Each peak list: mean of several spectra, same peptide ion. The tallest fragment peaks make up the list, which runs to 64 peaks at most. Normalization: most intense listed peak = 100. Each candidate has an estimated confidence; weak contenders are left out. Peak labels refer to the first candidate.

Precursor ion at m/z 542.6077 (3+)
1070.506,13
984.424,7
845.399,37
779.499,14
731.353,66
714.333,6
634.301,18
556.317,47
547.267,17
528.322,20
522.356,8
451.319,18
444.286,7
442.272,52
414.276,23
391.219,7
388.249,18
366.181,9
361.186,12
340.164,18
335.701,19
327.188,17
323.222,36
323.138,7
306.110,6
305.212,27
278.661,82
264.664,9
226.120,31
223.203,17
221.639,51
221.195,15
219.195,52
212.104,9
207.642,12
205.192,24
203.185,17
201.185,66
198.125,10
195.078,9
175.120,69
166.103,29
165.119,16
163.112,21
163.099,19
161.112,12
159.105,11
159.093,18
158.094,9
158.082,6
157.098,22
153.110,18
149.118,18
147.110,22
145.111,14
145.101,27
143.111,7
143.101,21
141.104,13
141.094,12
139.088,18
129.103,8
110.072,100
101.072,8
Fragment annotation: y1 = 175.120, y3 = 361.186, y4 = 547.267, y5 = 634.301, y6 = 731.353, y6^2 = 366.181, y7 = 845.399, y9 = 1070.506, b1 = 442.272, b1^2 = 221.639, b2 = 556.317, b2^2 = 278.661, b3^2 = 327.188, b4^2 = 391.219, y1-NH3 = 158.094, y6-NH3 = 714.333, a1 = 414.276, a2 = 528.322, int PQ-CO = 198.125, int NP = 212.104, int PQ = 226.120, int NPQ = 340.164, Imm-Q = 101.072, Imm-H = 110.072, Imm-W = 159.093, whole tag = 305.212
Top hit: (+304.21)-HNPQNPSWADR (confidence 0.99)
Formula: C63[13C]7H104N23[15N]O21; Theoretical neutral mass: 1624.8013 Da; Intensity explained: 53%; Protein: Transketolase 1 (tktA, P27302); Organism: Escherichia coli; Order taken from the database: A9-D10

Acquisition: The specimen is from Escherichia coli. Fragmentation used: HCD.